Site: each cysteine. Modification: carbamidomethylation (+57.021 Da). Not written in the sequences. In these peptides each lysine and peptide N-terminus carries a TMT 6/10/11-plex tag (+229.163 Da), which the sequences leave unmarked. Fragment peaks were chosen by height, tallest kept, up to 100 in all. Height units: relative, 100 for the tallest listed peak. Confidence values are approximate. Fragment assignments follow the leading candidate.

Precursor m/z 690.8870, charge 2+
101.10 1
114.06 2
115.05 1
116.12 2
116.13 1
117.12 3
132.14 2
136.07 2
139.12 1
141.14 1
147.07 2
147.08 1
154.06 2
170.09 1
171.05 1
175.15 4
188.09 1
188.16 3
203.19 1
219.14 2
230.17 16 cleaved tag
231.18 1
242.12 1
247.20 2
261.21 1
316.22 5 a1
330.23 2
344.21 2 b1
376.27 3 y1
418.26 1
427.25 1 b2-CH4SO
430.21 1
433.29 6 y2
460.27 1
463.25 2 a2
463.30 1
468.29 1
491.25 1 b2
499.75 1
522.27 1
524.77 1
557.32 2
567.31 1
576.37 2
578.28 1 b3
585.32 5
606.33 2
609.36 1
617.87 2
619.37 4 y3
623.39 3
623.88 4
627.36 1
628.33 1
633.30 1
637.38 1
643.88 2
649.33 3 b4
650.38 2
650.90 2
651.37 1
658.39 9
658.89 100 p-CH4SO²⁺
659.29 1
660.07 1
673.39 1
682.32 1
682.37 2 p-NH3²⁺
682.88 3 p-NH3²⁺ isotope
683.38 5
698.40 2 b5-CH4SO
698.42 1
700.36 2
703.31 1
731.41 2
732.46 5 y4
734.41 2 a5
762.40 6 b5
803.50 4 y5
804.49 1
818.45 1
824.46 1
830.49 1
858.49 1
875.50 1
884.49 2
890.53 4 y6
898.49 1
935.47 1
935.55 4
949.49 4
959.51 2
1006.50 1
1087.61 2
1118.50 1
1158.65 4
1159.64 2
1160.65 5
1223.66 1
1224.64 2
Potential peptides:
  NM[+15.9949]SALWGK [secure, 99%]
Mods: oxidation on M2; Monoisotopic mass: 1379.7637 Da; Explained intensity: 53%; Bonds covered: 7 of 7; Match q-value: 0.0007; Measured neutral mass: 1379.759 Da; Residues whose order the peaks leave open: none

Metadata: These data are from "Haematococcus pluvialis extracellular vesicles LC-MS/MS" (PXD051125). The protease here was trypsin.